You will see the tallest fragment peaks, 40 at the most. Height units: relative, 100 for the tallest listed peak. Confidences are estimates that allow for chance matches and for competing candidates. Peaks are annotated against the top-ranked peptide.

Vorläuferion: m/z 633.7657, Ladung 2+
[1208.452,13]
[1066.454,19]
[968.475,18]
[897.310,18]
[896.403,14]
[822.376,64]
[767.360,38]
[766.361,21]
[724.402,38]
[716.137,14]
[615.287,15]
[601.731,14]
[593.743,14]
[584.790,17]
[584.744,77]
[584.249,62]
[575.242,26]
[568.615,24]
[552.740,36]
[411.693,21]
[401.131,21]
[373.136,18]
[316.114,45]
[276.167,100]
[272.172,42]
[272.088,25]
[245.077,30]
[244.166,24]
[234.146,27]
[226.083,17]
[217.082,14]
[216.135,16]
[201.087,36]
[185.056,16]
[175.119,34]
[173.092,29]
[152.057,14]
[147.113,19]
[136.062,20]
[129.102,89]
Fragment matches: y1 +K (147.113), y2 +P (244.166), y7 (822.376), y7²⁺ (411.693), y9 +DE (1066.454), b2 +AE (201.087), b3 +D (316.114), y1-H2O (129.102), y7-H3PO4 (724.402), y9-H3PO4 (968.475), a2 (173.092)
Putative peptide: AEDEPDAKS(+79.97)PK
Est. probability: 99%
PTMs: phosphorylation on S9
Calculated monoisotopic mass: 1265.5177 Da
Error: -0.7 ppm
Bond coverage: 5 of 10
Order not fixed by the main ion series: A1-E2, P5-S9

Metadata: Species in the dataset: Saccharomyces cerevisiae and Homo sapiens. Cells lysed in guanidine HCl, reduced, alkylated with chloroacetamide, trypsin digested, C18 desalted, Fe(III)-IMAC phosphopeptide enrichment; EASY-nLC 1200 C18 nanoLC, Orbitrap Fusion Lumos DDA with HCD and Orbitrap MS2. The sample: extract: phosphopeptides (Fe(III)-IMAC enrichment). MS used: Orbitrap Fusion Lumos.